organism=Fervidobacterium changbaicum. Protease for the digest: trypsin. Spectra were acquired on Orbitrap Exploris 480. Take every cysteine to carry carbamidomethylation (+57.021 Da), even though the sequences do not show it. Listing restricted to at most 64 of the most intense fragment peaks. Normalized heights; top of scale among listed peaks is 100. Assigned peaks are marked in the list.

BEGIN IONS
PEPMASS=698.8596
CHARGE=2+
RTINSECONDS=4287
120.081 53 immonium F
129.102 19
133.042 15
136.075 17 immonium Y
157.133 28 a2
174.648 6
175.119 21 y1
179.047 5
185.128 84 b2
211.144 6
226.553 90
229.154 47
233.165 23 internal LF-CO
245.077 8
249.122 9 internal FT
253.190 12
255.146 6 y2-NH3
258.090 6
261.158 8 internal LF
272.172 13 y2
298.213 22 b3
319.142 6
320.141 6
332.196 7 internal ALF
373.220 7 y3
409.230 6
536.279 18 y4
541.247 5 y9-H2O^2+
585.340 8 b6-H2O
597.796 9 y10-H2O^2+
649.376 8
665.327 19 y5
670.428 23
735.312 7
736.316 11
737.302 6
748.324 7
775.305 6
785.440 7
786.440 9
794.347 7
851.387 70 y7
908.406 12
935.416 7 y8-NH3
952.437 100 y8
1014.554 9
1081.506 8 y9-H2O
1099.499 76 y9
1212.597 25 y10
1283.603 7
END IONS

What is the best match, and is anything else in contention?
LALFTGEEYTPR 0.99

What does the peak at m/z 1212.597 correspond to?
The signal at m/z 1212.597 is annotated y10: the last 10 residues (LFTGEEYTPR), charge 1+.

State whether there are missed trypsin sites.
Missed sites: 0.